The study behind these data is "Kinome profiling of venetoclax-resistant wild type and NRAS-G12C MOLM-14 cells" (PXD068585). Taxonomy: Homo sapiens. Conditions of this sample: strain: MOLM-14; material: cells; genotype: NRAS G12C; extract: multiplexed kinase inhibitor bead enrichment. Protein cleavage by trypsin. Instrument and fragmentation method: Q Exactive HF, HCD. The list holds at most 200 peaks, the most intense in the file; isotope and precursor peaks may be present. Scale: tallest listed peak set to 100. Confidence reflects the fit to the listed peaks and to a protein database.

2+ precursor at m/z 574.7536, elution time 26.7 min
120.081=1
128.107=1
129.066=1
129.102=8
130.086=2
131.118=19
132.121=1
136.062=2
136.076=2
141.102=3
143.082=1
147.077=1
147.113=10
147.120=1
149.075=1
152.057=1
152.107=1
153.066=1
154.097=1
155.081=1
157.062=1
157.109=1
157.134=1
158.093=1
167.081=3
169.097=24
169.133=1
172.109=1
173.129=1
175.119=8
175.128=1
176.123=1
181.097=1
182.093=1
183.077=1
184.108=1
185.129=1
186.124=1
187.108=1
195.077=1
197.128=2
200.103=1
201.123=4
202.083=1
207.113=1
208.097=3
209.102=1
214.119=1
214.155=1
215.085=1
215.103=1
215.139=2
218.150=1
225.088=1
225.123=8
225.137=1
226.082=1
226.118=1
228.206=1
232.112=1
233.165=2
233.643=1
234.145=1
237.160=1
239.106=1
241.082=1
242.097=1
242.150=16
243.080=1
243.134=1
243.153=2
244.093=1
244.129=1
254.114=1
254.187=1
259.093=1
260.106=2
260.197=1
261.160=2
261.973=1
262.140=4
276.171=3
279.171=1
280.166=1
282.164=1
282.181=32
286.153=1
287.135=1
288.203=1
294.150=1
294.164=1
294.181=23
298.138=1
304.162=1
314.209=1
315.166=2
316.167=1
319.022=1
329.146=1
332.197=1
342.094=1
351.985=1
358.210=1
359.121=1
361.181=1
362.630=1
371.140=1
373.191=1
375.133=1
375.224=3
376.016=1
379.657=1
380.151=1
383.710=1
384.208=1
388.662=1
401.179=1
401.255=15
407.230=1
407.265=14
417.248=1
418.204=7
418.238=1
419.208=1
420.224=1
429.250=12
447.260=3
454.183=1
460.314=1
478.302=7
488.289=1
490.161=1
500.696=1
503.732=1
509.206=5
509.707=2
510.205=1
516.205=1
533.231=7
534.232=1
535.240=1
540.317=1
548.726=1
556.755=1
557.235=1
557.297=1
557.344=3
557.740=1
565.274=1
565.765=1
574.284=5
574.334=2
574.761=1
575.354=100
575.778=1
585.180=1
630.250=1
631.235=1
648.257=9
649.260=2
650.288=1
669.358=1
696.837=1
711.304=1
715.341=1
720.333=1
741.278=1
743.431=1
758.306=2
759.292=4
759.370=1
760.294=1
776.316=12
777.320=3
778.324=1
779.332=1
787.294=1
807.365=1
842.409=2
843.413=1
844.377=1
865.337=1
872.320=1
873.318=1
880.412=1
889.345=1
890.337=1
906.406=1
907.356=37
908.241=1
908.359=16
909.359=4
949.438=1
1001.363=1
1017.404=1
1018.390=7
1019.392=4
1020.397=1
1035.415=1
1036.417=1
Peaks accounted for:
157.109 → y1-H2O
158.093 → y1-NH3
175.119 → y1
176.123 → y1 13C
214.155 → a2
225.123 → b2-NH3
242.150 → b2
243.153 → b2 13C
286.153 → y2-H2O
287.135 → y2-NH3
304.162 → y2
359.121 → int. QDD
373.191 → b3
375.133 → int. MQD
379.657 → y6-H2O(2+)
380.151 → y6-NH3(2+)
388.662 → y6(2+)
401.179 → y3-NH3
418.204 → y3
419.208 → y3 13C
454.183 → y7(2+)
490.161 → int. MQDD
509.206 → y8-H2O(2+)
509.707 → y8-H2O(2+) 13C
510.205 → y8-H2O(2+) 13C2
516.205 → y4-NH3
533.231 → y4
534.232 → y4 13C
535.240 → y4 13C2
630.250 → y5-H2O
631.235 → y5-NH3
648.257 → y5
649.260 → y5 13C
758.306 → y6-H2O
759.292 → y6-NH3
760.294 → y6-NH3 13C
776.316 → y6
777.320 → y6 13C
778.324 → y6 13C2
779.332 → y6 13C3
889.345 → y7-H2O
890.337 → y7-NH3
907.356 → y7
908.359 → y7 13C
909.359 → y7 13C2
1017.404 → y8-H2O
1018.390 → y8-NH3
1019.392 → y8-NH3 13C
1020.397 → y8-NH3 13C2
1035.415 → y8
1036.417 → y8 13C
Likeliest peptide: LQMQDDNER
Match confidence: secure, 99%
Alternative assignments: n/a
Mods: none
Chemical formula: C44H73N15O19S
Share of listed intensity explained: 31%
Bond coverage: 8 of 8
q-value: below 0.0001
Observed mass: 1147.493 Da